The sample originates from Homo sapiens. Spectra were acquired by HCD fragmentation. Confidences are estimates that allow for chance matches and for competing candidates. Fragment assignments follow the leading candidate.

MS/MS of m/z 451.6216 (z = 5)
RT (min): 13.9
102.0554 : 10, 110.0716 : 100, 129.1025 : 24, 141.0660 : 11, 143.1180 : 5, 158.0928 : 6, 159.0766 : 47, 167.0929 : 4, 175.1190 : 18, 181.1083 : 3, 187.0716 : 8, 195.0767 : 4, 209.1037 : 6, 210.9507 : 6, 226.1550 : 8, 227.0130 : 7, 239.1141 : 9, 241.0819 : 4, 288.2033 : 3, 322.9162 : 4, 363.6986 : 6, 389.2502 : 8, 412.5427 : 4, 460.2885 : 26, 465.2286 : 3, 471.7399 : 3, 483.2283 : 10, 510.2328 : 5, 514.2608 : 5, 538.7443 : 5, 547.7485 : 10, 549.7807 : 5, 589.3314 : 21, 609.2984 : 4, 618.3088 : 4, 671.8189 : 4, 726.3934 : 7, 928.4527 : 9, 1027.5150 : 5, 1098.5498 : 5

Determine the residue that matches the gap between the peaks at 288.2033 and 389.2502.
The gap equals 101.0469 and corresponds to threonine (T), which has a residue mass of 101.0477.

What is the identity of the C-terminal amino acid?
Arginine (R).

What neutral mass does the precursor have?
2253.072 Da, i.e. (m/z − 1.00728) × 5.

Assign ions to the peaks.
175.1190 (y1 +R); 288.2033 (y2 +L); 389.2502 (y3 +T); 460.2885 (y4 +A); 589.3314 (y5 +E); 726.3934 (y6 +H); 363.6986 (y6(2+)); 928.4527 (y8 +SD); 1027.5150 (y9 +V); 514.2608 (y9(2+)); 1098.5498 (y10 +A); 549.7807 (y10(2+)); 618.3088 (y11(2+) +H); 412.5427 (y11(3+)); 187.0716 (b2 +DA); 158.0928 (y1-17); 609.2984 (y11-18(2+)); 159.0766 (a2); 181.1083 (internal HA-28); 209.1037 (internal HA); 226.1550 (internal PK); 239.1141 (internal TH); 102.0554 (imm(E)); 110.0716 (imm(H))

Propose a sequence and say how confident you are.
DAPKTHMTHHAVSDHEATLR, 99%

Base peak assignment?
Identity of m/z 110.0716: imm(H) - the immonium ion of histidine.